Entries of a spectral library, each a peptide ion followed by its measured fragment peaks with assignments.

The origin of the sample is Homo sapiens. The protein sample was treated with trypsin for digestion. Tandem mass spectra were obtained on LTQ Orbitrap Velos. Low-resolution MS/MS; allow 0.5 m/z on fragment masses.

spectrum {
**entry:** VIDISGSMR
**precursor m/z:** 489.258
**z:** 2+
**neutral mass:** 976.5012
      m/z rel. int. assignment
   185.03        14        a2
   213.03        19        b2
   306.07         1        y2
   328.06        10        b3
   393.13         2        y3
   413.19         7        a4
   441.14        16        b4
   441.95         1 b4 isotope
   450.13        22        y4
   450.87         1
   471.22         2
   476.44         1
   477.22         1
   479.06         1
   480.08        15 parent-H2O++
   480.78         1
   510.18         4    b5-H2O
   528.21        14        b5
   528.95         1
   537.13        29        y5
   537.91         2
   585.29         1
   650.22        11        y6
   672.24         1        b7
   736.27         2
   765.24       100        y7
   766.10         7 y7 isotope
   803.29         2        b8
   878.28         2
}
ID confidence: 99%